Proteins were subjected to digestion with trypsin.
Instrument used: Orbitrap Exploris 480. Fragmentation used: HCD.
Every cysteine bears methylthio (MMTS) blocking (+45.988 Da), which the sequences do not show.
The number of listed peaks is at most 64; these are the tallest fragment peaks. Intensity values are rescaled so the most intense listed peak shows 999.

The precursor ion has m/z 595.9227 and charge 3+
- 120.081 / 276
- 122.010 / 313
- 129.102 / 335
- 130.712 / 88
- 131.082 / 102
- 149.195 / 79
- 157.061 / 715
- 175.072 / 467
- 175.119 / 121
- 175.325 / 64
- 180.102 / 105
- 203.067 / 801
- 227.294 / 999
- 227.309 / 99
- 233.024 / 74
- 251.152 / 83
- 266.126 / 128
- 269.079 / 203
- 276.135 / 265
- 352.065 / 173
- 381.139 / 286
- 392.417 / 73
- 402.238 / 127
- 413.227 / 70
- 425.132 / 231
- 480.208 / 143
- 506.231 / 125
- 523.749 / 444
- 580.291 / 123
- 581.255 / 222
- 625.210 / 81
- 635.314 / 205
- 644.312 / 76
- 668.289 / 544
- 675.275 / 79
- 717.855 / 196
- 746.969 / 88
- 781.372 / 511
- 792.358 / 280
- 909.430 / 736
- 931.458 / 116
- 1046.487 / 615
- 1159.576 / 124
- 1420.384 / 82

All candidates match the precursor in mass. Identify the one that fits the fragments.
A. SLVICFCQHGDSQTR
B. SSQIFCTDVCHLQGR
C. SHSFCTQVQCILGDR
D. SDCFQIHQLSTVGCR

SDCFQIHQLSTVGCR, choice D. Ion matches (b and y): 1 for A, 2 for B, 1 for C and 15 for D.

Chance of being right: 99%
Marked peaks: y1 = 175.119 | y3 = 381.139 | y4 = 480.208 | y5 = 581.255 | y6 = 668.289 | y7 = 781.372 | y8 = 909.430 | y9 = 1046.487 | y9^2+ = 523.749 | y10 = 1159.576 | y10^2+ = 580.291 | y12^2+ = 717.855 | y13^2+ = 792.358 | b2 = 203.067 | b3 = 352.065 | y11-18^2+ = 635.314 | a2 = 175.072 | int. IH = 251.152 | int. HQ = 266.126 | int. FQ = 276.135 | int. CFQ = 425.132 | imm(F) = 120.081